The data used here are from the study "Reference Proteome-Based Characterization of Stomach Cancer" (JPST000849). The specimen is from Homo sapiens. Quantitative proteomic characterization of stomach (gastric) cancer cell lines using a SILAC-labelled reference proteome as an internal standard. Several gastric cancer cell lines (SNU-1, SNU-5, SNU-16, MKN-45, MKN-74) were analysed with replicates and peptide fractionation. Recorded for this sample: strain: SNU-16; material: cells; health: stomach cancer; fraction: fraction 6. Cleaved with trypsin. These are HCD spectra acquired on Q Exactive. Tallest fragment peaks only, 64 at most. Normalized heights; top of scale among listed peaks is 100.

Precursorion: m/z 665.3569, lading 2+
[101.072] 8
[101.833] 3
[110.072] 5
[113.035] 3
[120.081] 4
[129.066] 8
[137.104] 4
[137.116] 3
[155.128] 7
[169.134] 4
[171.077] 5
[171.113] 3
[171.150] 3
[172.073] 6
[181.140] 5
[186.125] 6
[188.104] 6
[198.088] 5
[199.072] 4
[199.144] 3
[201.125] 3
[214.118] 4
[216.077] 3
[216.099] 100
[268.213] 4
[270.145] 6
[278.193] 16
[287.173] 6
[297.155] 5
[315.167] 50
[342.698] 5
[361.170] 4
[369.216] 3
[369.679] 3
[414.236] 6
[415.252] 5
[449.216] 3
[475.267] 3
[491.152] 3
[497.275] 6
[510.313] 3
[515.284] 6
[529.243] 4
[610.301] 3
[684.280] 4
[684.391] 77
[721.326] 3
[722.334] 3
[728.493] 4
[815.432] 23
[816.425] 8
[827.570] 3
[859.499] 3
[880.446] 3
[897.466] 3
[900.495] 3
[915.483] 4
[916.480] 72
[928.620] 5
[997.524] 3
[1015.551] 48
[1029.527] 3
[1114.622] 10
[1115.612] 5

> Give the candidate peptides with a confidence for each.
TNVVTMPTAHPR[Label:13C(6)]
Confidence: very high, 99%

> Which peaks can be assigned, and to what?
imm H (110.072); internal VV-CO (171.150); y1+ (181.140); internal NV-CO (186.125); a2+ (188.104); b2-H2O+ (198.088); b2-NH3+ (199.072); internal VV (199.144); internal VT (201.125); internal NV (214.118); b2+ (216.099); internal PTA (270.145); y2+ (278.193); a3+ (287.173); b3-H2O+ (297.155); b3+ (315.167); y6++ (342.698); b4+ (414.236); y3+ (415.252); b5-H2O+ (497.275); b5+ (515.284); y6+ (684.391); y7+ (815.432); y8+ (916.480); y9+ (1015.551); y10+ (1114.622)

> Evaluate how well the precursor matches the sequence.
Theory gives m/z 665.3556; the error is then +2.0 ppm.

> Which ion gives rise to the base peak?
Assignment for m/z 216.099: b2+, i.e. the first 2 residues (TN), charge 1+.

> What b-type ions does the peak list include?
b2, b3, b4 and b5.

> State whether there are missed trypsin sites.
None were missed.